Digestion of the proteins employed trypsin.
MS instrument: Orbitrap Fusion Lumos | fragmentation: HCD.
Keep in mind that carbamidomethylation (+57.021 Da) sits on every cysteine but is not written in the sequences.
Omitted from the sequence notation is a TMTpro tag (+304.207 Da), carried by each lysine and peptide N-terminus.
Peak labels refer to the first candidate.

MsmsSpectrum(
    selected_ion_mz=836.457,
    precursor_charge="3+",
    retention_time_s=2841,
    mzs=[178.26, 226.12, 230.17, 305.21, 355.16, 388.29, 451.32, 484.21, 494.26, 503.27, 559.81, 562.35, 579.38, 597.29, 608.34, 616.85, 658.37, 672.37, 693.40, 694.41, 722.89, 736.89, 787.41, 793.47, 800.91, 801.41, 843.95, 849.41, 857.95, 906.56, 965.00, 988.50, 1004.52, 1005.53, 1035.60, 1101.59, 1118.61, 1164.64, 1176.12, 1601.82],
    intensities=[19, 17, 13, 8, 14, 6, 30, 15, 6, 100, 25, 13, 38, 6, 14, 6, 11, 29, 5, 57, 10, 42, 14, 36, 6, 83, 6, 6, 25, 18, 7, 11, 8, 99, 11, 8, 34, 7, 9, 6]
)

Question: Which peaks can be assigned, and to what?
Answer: y1 +K 451.32 | y2 +Q 579.38 | y3 +D 694.41 | y4 +V 793.47 | y5 +L 906.56 | y6 +E 1035.60 | y7 +E 1164.64 | b7 1005.53 | b7++ 503.27 | b8 +L 1118.61 | b8++ 559.81 | b9++ +P 608.34 | b10++ +Q 672.37 | b11++ +E 736.89 | b12 +E 1601.82 | b12++ 801.41 | b13++ +L 857.95 | b15++ +VD 965.00 | y2-NH3 562.35 | y12-H2O++ 843.95 | b7-NH3 988.50 | b7-H2O++ 494.26 | b8-NH3 1101.59 | internal PQ 226.12 | internal PQE 355.16 | internal PQEE 484.21 | internal PQEEL 597.29 | tag ion 305.21

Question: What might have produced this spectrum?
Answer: RSPSASDLPQEELVDQK (very strong)

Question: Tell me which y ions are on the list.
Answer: y1, y2, y3, y4, y5, y6 and y7.